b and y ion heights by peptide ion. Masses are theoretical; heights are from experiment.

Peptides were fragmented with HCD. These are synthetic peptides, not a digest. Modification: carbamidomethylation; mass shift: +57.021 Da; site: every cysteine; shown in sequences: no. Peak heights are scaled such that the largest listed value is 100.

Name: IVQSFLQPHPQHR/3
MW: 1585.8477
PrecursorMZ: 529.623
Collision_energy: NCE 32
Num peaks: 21
175.119 16 y1+
213.160 32 b2+
269.148 3 y4++
312.178 5 y2+
337.678 6 y5++
341.218 7 b3+
386.204 24 y6++
440.236 3 y3+
450.233 6 y7++
506.775 10 y8++
537.289 58 y4+
580.310 13 y9++
623.826 38 y10++
674.348 8 y5+
687.855 21 y11++
737.389 10 y12++
771.401 100 y6+
899.459 14 y7+
1012.544 7 y8+
1159.612 3 y9+
1246.644 2 y10+

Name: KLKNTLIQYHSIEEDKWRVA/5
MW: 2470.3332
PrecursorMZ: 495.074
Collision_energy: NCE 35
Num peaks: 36
189.123 3 y2+
242.186 13 b2+
266.156 3 y4++
293.190 4 b5++
330.203 24 y5++
345.224 25 y3+
349.732 5 b6++
370.281 5 b3+
387.716 32 y6++
406.274 1 b7++
442.922 1 b11+++
452.238 8 y7++
457.233 11 y11+++
484.324 3 b4+
511.588 9 y12+++
516.759 13 y8++
531.304 100 y4+
554.274 14 y13+++
573.301 9 y9++
585.372 5 b5+
616.817 37 y10++
620.364 9 b10++
659.399 17 y5+
663.880 4 b11++
685.347 34 y11++
698.456 5 b6+
766.878 34 y12++
774.426 11 y6+
784.943 3 b13++
830.908 14 y13++
887.450 11 y14++
903.468 7 y7+
943.992 3 y15++
1032.511 11 y8+
1145.595 4 y9+
1232.627 7 y10+

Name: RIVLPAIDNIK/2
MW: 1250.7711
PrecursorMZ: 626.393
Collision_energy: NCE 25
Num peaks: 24
147.113 85 y1+
260.197 31 y2+
270.192 2 b2+
290.202 2 b5++
325.721 4 b6++
369.261 11 b3+
374.240 63 y3+
382.263 15 b7++
439.777 18 b8++
482.345 65 b4+
489.267 29 y4+
496.798 29 b9++
553.340 35 b10++
579.398 2 b5+
602.351 9 y5+
650.435 50 b6+
763.519 43 b7+
770.441 25 y7+
878.546 89 b8+
883.525 5 y8+
982.593 4 y9+
992.589 100 b9+
1095.677 12 y10+
1105.673 71 b10+

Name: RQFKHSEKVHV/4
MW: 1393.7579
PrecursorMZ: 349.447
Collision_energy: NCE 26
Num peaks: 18
118.086 21 y1+
233.135 7 b5+++
255.145 22 y2+
279.152 4 y7+++
285.167 16 b2+
349.198 15 b5++
349.695 100 y6++
354.214 11 y3+
392.714 9 b6++
418.225 18 y7++
426.567 58 b10+++
432.235 17 b3+
457.236 5 b7++
482.309 12 y4+
521.283 7 b8++
560.330 28 b4+
570.817 3 b9++
698.383 6 y6+

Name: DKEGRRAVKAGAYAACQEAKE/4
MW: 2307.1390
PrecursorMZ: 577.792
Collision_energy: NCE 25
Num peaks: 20
148.060 60 y1+
276.155 40 y2+
347.193 20 y3+
382.666 40 y6++
418.184 20 y7++
468.257 60 b13+++
476.235 20 y4+
491.936 100 b14+++
515.615 100 b15+++
568.958 40 b16+++
604.294 40 y5+
611.644 40 b17+++
654.659 100 b18+++
678.338 80 b19+++
701.881 40 b13++
721.036 40 b20+++
737.400 60 b14++
764.324 80 y6+
772.918 80 b15++
835.361 60 y7+

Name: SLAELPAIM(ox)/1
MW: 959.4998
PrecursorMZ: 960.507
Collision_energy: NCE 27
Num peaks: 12
166.053 1 y1+
201.123 1 b2+
272.160 2 b3+
279.137 8 y2+
350.174 1 y3+
401.203 11 b4+
447.227 100 y4+
514.287 7 b5+
560.311 9 y5+
611.340 2 b6+
682.377 8 b7+
795.461 5 b8+

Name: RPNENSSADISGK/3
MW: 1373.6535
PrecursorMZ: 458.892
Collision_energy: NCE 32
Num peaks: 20
147.113 52 y1+
204.134 53 y2+
249.127 8 b4++
254.161 67 b2+
291.166 100 y3+
306.148 10 b5++
349.664 16 b6++
368.204 29 b3+
404.250 48 y4+
497.247 60 b4+
519.277 77 y5+
542.755 22 b10++
561.257 70 y11++
590.314 72 y6+
611.290 56 b5+
677.346 37 y7+
698.322 20 b6+
764.378 15 y8+
785.354 13 b7+
971.418 7 b9+

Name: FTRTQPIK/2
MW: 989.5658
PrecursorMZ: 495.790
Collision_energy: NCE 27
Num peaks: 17
147.113 51 y1+
249.123 3 b2+
260.197 2 y2+
317.669 23 b5++
357.250 27 y3+
366.195 64 b6++
371.732 1 y6++
405.224 3 b3+
422.256 4 y7++
422.737 17 b7++
506.272 3 b4+
586.356 3 y5+
634.331 100 b5+
731.383 3 b6+
742.457 2 y6+
843.505 2 y7+
844.468 79 b7+